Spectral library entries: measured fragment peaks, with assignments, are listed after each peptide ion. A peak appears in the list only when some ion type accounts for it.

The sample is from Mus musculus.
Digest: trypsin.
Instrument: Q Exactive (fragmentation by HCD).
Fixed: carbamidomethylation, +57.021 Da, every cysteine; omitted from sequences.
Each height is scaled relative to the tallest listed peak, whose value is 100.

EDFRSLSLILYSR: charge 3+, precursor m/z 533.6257
• [120.081,14] = F immonium
• [136.076,5] = Y immonium
• [158.093,3] = y1-NH3
• [173.129,6] = internal SL-CO
• [175.119,12] = y1
• [199.181,13] = internal LI-CO
• [201.123,6] = internal SL
• [227.175,5] = internal LI
• [245.126,5] = y2-NH3
• [249.160,4] = internal LY-CO
• [262.152,12] = y2
• [269.653,4] = y4++
• [277.155,2] = internal LY
• [408.190,4] = y3-NH3
• [409.198,7] = b7-H2O++
• [425.215,64] = y3
• [520.290,3] = y4-H2O
• [530.239,3] = b4-H2O
• [538.300,100] = y4
• [617.269,6] = b5-H2O
• [651.384,34] = y5
• [677.897,6] = y11++
• [730.355,5] = b6-H2O
• [764.469,6] = y6
• [817.383,22] = b7-H2O
• [835.396,20] = b7
• [851.500,5] = y7
• [920.485,11] = a8
• [930.469,17] = b8-H2O
• [948.480,42] = b8
• [1061.567,9] = b9
Posterior probability: 0.99

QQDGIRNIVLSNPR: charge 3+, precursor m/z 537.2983
• [173.129,3] = internal LS-CO
• [175.119,3] = y1
• [183.113,2] = internal LS-H2O
• [201.124,4] = internal LS
• [212.104,3] = internal NP
• [239.115,3] = b2-H2O
• [240.098,9] = b2-NH3
• [255.146,7] = y2-NH3
• [272.173,5] = y2
• [354.142,2] = b3-H2O
• [386.217,3] = y3
• [397.700,3] = b7-H2O++
• [412.146,3] = b4-NH3
• [454.243,6] = b8-H2O++
• [454.738,6] = b8-NH3++
• [473.248,20] = y4
• [503.776,3] = b9-H2O++
• [531.295,100] = precursor-H2O+++
• [534.819,6] = y9++
• [586.332,49] = y5
• [619.872,19] = y11++
• [660.855,2] = b12-H2O++
• [677.385,28] = y12++
• [681.331,3] = b6-NH3
• [685.401,18] = y6
• [732.901,3] = y13-NH3++
• [741.414,7] = y13++
• [795.375,19] = b7-NH3
• [908.460,13] = b8-NH3
• [1007.529,4] = b9-NH3
Posterior probability: 0.99

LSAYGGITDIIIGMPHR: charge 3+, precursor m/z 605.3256
• [136.076,52] = Y immonium
• [173.128,9] = a2
• [175.119,42] = y1
• [183.113,39] = b2-H2O
• [201.125,26] = b2
• [228.135,9] = internal GGI
• [254.149,26] = b3-H2O
• [278.114,5] = internal YGG
• [329.182,8] = internal GGIT
• [409.231,40] = y3
• [540.273,8] = y4
• [597.291,100] = y5
• [690.368,9] = y13++
• [710.378,79] = y6
• [823.461,43] = y7
• [860.415,6] = b9-H2O
• [878.425,25] = b9
• [936.553,7] = y8
• [991.514,8] = b10
• [1051.571,8] = y9
• [1152.621,21] = y10
• [1153.625,21] = y10 M+1
Posterior probability: 0.99